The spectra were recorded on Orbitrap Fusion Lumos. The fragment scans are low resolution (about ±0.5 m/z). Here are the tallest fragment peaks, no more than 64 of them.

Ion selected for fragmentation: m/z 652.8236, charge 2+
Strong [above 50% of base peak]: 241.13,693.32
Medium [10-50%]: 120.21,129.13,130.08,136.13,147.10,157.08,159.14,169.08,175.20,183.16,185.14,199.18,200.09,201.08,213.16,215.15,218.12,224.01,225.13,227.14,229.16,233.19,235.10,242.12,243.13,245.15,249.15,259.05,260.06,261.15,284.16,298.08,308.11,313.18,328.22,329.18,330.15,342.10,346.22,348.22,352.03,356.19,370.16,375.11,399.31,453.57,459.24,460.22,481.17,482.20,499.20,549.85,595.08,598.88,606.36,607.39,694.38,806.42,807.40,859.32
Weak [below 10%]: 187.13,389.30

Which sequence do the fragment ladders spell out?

The precursor's neutral mass is 1303.633 Da, given m/z 652.8236 and charge 2+.

The y series goes from the C-terminus, and its starting value is water plus a proton (19.018):
y1 147.10: +128.08 = K/Q
y2 218.12: +71.02 = A
y3 346.22: +128.10 = K/Q
y4 459.24: +113.02 = L/I
y5 606.36: +147.12 = F
y6 693.32: +86.96 = S
y7 806.42: +113.10 = L/I
From the last y ion to the intact peptide (MH+): 498.22 = a gap, not read here

For the b series, read from the N-terminus and start from a proton (1.007):
b2 241.13: +240.12 = tentatively C + H, order unknown
b3 370.16: +129.03 = E
b4 499.20: +129.04 = E

These steps get as far as <240.12>EELSFL(K/Q)A(K/Q), leaving the gaps open. L is written for L/I.

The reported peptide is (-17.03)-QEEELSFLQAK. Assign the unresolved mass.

240.12 Da is (-17.03)-QE, whose residues add up to 240.075.
Peptide mass: 1303.630 Da (calculated).

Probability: 99%
Peak labels:
- y(1), 147.10
- y(2), 218.12
- y(3), 346.22
- y(4), 459.24
- y(5), 606.36
- y(6), 693.32
- y(7), 806.42
- b(2), 241.13
- b(3), 370.16
- b(4), 499.20
- y(1)-H2O, 129.13
- y(2)-NH3, 201.08
- y(3)-H2O, 328.22
- y(3)-NH3, 329.18
- b(2)-NH3, 224.01
- b(3)-H2O, 352.03
- b(4)-H2O, 481.17
- b(4)-NH3, 482.20
- a(2), 213.16
- a(3), 342.10
- imm. F, 120.21
- y(6) iso1, 694.38
- y(7) iso1, 807.40